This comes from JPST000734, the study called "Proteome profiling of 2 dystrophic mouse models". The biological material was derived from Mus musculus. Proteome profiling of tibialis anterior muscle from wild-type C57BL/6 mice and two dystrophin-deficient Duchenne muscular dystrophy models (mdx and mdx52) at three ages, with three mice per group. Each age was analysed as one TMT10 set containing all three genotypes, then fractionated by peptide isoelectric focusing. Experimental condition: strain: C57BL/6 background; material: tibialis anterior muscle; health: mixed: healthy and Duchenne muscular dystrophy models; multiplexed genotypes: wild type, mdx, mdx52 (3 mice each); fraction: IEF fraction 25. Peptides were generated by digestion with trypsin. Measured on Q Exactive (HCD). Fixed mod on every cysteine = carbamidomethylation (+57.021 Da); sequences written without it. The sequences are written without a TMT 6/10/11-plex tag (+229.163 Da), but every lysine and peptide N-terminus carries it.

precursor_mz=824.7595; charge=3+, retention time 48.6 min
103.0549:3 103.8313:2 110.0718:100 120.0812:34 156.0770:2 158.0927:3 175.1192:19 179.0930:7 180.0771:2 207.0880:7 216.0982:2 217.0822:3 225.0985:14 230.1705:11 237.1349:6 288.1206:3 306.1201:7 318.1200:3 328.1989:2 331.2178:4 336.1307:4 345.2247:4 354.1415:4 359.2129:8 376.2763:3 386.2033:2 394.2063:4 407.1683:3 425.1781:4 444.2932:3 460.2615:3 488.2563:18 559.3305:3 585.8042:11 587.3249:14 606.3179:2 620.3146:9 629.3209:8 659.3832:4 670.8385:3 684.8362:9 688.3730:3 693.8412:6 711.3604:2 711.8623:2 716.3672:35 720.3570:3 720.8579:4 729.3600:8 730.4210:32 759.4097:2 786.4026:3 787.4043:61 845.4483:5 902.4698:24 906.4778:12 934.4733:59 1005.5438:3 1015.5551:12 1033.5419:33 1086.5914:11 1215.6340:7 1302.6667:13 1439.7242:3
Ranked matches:
- EEVEAFVHSEALGDASQVAVR | very high, 99%
Theoretical neutral mass: 2471.2495 Da
Precursor mass error: +2.9 ppm
Intensity explained: 93%
Protein match: Carnosine synthase 1 (Carns1, Q6ZPS2)
Location: 145-165
Protein's organism: Mus musculus
Observed mass: 2471.257 Da
Stretches of unproven order: S16-Q17, A19-V20
Fragment ions:
  110.0718 imm. H
  120.0812 imm. F
  158.0927 y1-NH3
  175.1192 y1
  207.0880 internal HS-H2O
  216.0982 internal SQ
  217.0822 internal SE
  225.0985 internal HS
  230.1705 intact tag
  237.1349 internal VH
  288.1206 internal SEA
  328.1989 y3-NH3
  331.2178 a1
  336.1307 internal HSE-H2O
  345.2247 y3
  354.1415 internal HSE
  359.2129 b1
  386.2033 internal ASQV
  425.1781 internal HSEA
  444.2932 y4
  460.2615 a2
  488.2563 b2
  559.3305 a3
  585.8042 b8(2+)
  587.3249 b3
  620.3146 b9-H2O(2+)
  629.3209 b9(2+)
  659.3832 y6
  684.8362 b10-H2O(2+)
  688.3730 a4
  693.8412 b10(2+)
  711.3604 y14-H2O(2+)
  711.8623 y14-H2O(2+) 13C
  716.3672 b4
  729.3600 b11(2+)
  730.4210 y7
  759.4097 a5
  787.4043 b5
  845.4483 y8
  902.4698 y9
  906.4778 a6
  934.4733 b6
  1005.5438 a7
  1015.5551 y10
  1033.5419 b7
  1086.5914 y11
  1215.6340 y12
  1302.6667 y13
  1439.7242 y14